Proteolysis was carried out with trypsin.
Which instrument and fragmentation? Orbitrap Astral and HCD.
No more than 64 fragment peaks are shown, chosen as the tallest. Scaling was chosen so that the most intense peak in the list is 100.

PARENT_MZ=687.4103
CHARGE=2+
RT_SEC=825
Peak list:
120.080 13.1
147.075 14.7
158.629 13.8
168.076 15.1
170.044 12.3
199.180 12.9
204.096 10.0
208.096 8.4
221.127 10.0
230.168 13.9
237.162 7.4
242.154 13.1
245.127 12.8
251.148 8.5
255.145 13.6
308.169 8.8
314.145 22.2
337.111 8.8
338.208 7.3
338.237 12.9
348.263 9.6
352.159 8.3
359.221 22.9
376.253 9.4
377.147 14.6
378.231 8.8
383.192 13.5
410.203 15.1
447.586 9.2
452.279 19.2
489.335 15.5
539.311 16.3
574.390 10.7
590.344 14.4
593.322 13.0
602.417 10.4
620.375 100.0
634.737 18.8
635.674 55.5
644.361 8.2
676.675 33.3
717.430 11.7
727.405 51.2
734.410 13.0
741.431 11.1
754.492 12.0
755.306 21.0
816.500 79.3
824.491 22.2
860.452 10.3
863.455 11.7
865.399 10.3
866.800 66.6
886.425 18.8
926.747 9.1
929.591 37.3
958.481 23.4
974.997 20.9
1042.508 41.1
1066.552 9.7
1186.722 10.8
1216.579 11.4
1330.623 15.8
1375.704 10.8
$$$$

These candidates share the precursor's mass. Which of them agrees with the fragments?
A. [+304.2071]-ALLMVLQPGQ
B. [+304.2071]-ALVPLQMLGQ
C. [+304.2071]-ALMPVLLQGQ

Candidate C.

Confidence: confident
Assignments: 620.375 is b3+, 816.500 is b5+, 929.591 is b6+, 314.145 is y3-H2O+, 489.335 is b2+, 147.075 is y1+, 717.430 is b4+, 204.096 is y2+, 348.263 is a1+, 376.253 is b1+